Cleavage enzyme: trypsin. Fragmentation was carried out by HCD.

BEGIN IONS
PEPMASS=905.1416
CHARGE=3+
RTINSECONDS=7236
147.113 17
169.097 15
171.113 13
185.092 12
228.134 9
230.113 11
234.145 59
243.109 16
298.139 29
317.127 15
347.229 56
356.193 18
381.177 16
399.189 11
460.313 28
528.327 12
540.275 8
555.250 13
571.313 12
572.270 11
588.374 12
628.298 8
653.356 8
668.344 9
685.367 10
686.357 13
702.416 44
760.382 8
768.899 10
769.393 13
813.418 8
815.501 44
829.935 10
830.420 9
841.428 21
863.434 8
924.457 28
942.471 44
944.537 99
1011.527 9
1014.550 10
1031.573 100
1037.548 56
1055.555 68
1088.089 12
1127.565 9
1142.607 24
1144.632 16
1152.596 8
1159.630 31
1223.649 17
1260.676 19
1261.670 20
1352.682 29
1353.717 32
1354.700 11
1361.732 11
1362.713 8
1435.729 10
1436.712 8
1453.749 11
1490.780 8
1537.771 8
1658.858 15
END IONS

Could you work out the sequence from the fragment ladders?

For the precursor at m/z 905.1416 in charge state 3+, the neutral mass is 2712.403 Da.

The y ladder begins at 19.018 (water plus a proton) and is read from the C-terminus:
y1 147.113: +128.095 = K
y2 234.145: +87.032 = S
y3 347.229: +113.084 = L/I
y4 460.313: +113.084 = L/I
y5 588.374: +128.061 = Q
y6 702.416: +114.042 = N
y7 815.501: +113.085 = L/I
y8 944.537: +129.036 = E
y9 1031.573: +87.036 = S
y10 1159.630: +128.057 = Q
y11 1260.676: +101.046 = T
y12 1361.732: +101.056 = T
y13 1490.780: +129.048 = E
y15 1658.858: +168.078 = a mass that would fit A + P
Beyond the last y ion, up to the whole peptide (MH+): 1054.55 = residues left unassigned

b-ion ladder, read starting at the N-terminus, from a single proton (1.007):
b2 171.113: +170.106 = a mass that would fit A + V, or G + L/I
b? 841.428: +670.315 = residues left unassigned
b? 942.471: +101.043 = T
b? 1055.555: +113.084 = L/I
b? 1152.596: +97.041 = P
b? 1223.649: +71.053 = A
b? 1352.682: +129.033 = E
b? 1453.749: +101.067 = T

These steps get as far as [170.106][670.315]TLPAETTQSELNQLLSK, leaving the gaps open. L = Leu or Ile.

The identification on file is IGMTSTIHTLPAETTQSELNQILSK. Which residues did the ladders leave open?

- IG: calculated 170.106, observed 170.106
- MTSTIH: calculated 670.311, observed 670.315
The whole peptide comes to 2712.400 Da, against 2712.403 measured.

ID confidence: 0.99
Interpreted peaks:
- y1, 147.113
- y2, 234.145
- y3, 347.229
- y4, 460.313
- y5, 588.374
- y6, 702.416
- y7, 815.501
- y8, 944.537
- y9, 1031.573
- y10, 1159.630
- y11, 1260.676
- y12, 1361.732
- y13, 1490.780
- y15, 1658.858
- y15++, 829.935
- b2, 171.113
- b8, 841.428
- b9, 942.471
- b10, 1055.555
- b11, 1152.596
- b12, 1223.649
- b13, 1352.682
- b14, 1453.749
- b21++, 1127.565
- y9-NH3, 1014.550
- y10-NH3, 1142.607
- y10-H2O++, 571.313
- b7-H2O, 686.357
- b9-H2O, 924.457
- b10-H2O, 1037.548
- b14-H2O, 1435.729
- b15-H2O++, 768.899
- internal-PA, 169.097
- internal-LN, 228.134
- internal-TQ, 230.113
- internal-NQ, 243.109
- internal-PAE, 298.139
- internal-LNQ, 356.193
- internal-PAET, 399.189
- y11 isotope, 1261.670